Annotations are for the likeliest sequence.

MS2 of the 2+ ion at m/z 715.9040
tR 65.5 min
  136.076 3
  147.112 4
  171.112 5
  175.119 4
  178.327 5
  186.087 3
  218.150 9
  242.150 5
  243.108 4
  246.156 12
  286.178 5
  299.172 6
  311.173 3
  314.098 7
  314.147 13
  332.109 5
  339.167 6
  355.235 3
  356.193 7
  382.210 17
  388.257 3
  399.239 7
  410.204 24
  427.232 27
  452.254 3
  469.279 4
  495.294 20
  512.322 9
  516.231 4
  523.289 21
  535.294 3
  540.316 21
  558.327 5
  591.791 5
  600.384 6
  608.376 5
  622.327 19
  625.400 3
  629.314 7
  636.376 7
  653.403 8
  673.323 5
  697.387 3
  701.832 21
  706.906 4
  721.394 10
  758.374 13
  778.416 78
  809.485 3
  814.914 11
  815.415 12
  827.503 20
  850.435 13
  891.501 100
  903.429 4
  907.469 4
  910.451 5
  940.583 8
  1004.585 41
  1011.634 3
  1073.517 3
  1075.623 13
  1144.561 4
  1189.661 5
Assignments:
m/z 891.501: y_9
m/z 778.416: y_8
m/z 1004.585: y_10
m/z 427.232: b_5
m/z 410.204: b_5-NH3
m/z 540.316: b_6
m/z 523.289: b_6-NH3
m/z 827.503: y_9-CH4SO
m/z 622.327: y_6
m/z 1075.623: y_11
m/z 314.147: int(GANA)
m/z 721.394: y_7
m/z 512.322: a_6
m/z 218.150: y_2
m/z 653.403: b_7
m/z 940.583: y_10-CH4SO
m/z 636.376: b_7-NH3
m/z 356.193: b_4
m/z 399.239: a_5
m/z 299.172: int(NAI)
m/z 339.167: b_4-NH3
m/z 171.112: b_2
m/z 558.327: y_6-CH4SO
m/z 242.150: b_3
m/z 1189.661: y_12
m/z 706.906: p-H2O 2+
m/z 147.112: y_1
m/z 243.108: int(GAN)
m/z 186.087: int(AN)
m/z 535.294: y_5
m/z 809.485: b_9
m/z 388.257: y_4
m/z 355.235: int(AILG)
Assignment: LGANAILGVSM[Oxidation]AVAK
Match probability: 0.99
Precursor neutral mass: 1429.793 Da

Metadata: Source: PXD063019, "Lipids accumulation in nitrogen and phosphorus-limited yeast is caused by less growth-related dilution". Species listed for the study: Yarrowia lipolytica and Rhodotorula toruloides. The sample: strain: IFO0880; material: cells; method: label-free data-dependent acquisition, Orbitrap Fusion Lumos. Proteins were subjected to digestion with trypsin. Fragment ions were generated by HCD.